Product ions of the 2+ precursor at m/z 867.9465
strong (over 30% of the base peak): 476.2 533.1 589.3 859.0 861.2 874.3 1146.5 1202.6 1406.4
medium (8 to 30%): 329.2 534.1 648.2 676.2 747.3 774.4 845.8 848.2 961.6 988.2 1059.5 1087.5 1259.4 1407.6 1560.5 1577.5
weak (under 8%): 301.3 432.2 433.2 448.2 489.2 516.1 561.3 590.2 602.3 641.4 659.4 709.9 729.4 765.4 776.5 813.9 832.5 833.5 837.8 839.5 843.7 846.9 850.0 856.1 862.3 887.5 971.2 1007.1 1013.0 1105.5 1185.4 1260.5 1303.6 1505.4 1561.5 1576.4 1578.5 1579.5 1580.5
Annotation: {"y4": 432.2, "y5": 533.1, "y6": 648.2, "y8": 874.3, "y9": 988.2, "y10": 1059.5, "y11": 1146.5, "y12": 1259.4, "y13": 1406.4, "b1": 329.2, "b2": 476.2, "b3": 589.3, "b4": 676.2, "b5": 747.3, "b6": 861.2, "b8": 1087.5, "b9": 1202.6, "b10": 1303.6, "b13": 1560.5, "y5-NH3": 516.1, "y9-NH3": 971.2, "b5-H2O": 729.4, "b9-NH3": 1185.4, "a1": 301.3, "a2": 448.2, "a3": 561.3, "a6": 833.5, "prec-H2O²⁺": 859.0, "y5 M+1": 534.1, "b3 M+1": 590.2, "b6 M+1": 862.3, "y12 M+1": 1260.5, "y13 M+1": 1407.6, "b13 M+1": 1561.5}
Plausible peptides:
- (+229.16)-VFISANPEDTGAER - almost certain, 99%
Modifications: a TMT 6/10/11-plex tag on the N-terminus; Calculated monoisotopic mass: 1733.8787 Da; Bonds covered: 10 of 13; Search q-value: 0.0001; Measured neutral mass: 1733.878 Da

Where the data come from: Source species: Mus musculus. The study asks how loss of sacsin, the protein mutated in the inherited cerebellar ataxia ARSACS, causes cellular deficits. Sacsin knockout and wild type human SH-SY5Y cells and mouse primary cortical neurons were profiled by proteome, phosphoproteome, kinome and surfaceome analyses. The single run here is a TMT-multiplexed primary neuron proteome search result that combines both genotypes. Protease for the digest: trypsin. Fragmentation type: CID. Expect fragment mass errors of up to 0.5 m/z.